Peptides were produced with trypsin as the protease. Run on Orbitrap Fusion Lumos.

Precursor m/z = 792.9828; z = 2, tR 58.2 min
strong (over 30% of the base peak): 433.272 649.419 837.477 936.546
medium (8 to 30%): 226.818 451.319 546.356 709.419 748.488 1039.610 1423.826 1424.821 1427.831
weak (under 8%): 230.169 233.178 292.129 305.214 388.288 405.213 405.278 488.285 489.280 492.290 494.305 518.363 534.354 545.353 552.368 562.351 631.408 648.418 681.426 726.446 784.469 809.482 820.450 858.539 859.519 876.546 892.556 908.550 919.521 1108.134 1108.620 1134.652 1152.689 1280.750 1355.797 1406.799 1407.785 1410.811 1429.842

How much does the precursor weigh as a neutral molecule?
First m/z − 1.00728, then × 2: 1583.951 Da.

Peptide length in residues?
Residue count: 8.

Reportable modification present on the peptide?
Yes, the peptide carries a TMTpro tag on the N-terminus and a TMTpro tag on K8.

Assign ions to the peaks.
internal YQ (292.129), intact tag (305.214), internal IYQ (405.213), a1 (405.278), b1 (433.272), y1 (451.319), a2 (518.363), y2-H2O (534.354), b2 (546.356), y2 (552.368), y3-H2O (631.408), y3 (649.419), a3 (681.426), b3 (709.419), y4 (748.488), prec-NH3++ (784.469), a4 (809.482), b4-NH3 (820.450), b4 (837.477), y5-H2O (858.539), y5-NH3 (859.519), y5 (876.546), a5 (908.550), b5-NH3 (919.521), b5 (936.546), y6 (1039.610), b7 (1134.652), y7 (1152.689)

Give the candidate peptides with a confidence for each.
[TMTpro]-QIYQVPTK[TMTpro] (almost certain)

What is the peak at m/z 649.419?
mz=649.419; ion=y3; description=the last 3 residues (PTK), charge 1+